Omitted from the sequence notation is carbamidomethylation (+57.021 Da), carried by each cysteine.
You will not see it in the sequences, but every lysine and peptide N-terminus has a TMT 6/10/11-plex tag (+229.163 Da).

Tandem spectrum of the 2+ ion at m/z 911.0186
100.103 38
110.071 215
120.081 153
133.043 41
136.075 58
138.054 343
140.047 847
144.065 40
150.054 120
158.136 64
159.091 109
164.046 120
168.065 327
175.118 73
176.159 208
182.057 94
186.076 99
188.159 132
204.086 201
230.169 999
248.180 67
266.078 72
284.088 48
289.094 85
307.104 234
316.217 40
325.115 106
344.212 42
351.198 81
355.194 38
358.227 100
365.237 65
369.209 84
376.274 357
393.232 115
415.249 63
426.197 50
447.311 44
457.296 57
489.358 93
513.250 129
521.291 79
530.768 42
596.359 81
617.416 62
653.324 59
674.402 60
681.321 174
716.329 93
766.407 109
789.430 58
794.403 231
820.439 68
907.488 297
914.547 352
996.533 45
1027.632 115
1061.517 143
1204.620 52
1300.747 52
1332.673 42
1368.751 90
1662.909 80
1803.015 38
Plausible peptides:
* YQCILPAEQIK | 0.99
Modifications: only the fixed ones | Calculated mass: 1820.0272 Da | Precursor error: -2.5 ppm | Backbone bonds with an ion: 8 of 10 | From protein: Endoplasmic reticulum lectin 1 (NEMVEDRAFT_v1g99617, A7S009) | Protein's organism: Nematostella vectensis | Precursor neutral mass: 1820.023 Da
Annotation: y1 = 376.274, y2 = 489.358, y3 = 617.416, y6 = 914.547, y7 = 1027.632, y9 = 1300.747, b1 = 393.232, b2 = 521.291, b3 = 681.321, b4 = 794.403, b5 = 907.488, b8 = 1204.620, b9 = 1332.673, a1 = 365.237, a3 = 653.324, a4 = 766.407, int. PAEQ = 426.197, imm(C(cam)) = 133.043, imm(Y) = 136.075, cleaved tag = 230.169

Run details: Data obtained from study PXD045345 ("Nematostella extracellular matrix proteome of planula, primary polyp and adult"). organism=Nematostella vectensis. Sample details: material: decellularized mesoglea (extracellular matrix). Proteolysis was carried out with trypsin. The spectra were recorded on Q Exactive.